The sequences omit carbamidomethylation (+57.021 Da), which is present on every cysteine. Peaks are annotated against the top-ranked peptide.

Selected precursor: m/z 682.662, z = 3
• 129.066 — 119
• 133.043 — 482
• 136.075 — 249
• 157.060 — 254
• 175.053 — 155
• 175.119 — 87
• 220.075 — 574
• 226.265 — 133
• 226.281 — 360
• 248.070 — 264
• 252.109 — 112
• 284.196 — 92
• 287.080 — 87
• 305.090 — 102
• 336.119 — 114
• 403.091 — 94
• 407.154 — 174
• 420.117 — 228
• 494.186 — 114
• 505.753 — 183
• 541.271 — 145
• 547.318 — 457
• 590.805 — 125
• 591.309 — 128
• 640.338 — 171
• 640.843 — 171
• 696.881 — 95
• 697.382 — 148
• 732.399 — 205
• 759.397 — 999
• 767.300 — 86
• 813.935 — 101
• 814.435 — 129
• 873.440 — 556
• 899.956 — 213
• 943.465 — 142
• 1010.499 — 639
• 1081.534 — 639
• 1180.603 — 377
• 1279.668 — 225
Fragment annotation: 175.119 -> y1; 547.318 -> y5; 759.397 -> y7; 873.440 -> y8; 1010.499 -> y9; 505.753 -> y9^2; 1081.534 -> y10; 541.271 -> y10^2; 1180.603 -> y11; 590.805 -> y11^2; 1279.668 -> y12; 640.338 -> y12^2; 696.881 -> y13^2; 732.399 -> y14^2; 813.935 -> y15^2; 899.956 -> y17^2; 943.465 -> y18^2; 248.070 -> b2; 305.090 -> b3; 420.117 -> b4; 767.300 -> b7; 287.080 -> b3-H2O; 133.043 -> a1; 220.075 -> a2; 252.109 -> int HN; 284.196 -> int AIV; 336.119 -> int GDY; 407.154 -> int GDYA; 136.075 -> imm. Y; 591.309 -> y11^2 13C; 640.843 -> y12^2 13C; 697.382 -> y13^2 13C; 814.435 -> y15^2 13C
Peptide: CSGDYAIVVAHNPDTGITR
Probability correct: 99%
Modifications: only the fixed ones | Chemical formula: C86H136N26O30S | Explained intensity: 87% | Backbone bonds with an ion: 14 of 18 | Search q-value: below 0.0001 | From protein: Uncharacterized protein (CHLRE_12g535851v5, A0A2K3D552) | Order not fixed by the main ion series: P13-D14, T15-T18

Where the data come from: The study covers Synechocystis sp. PCC 6803 and Chlamydomonas reinhardtii. Sample details: extract: co-immunoprecipitation eluate, in-gel trypsin digest. Proteins were cut into peptides with trypsin. Fragment ions were generated by HCD.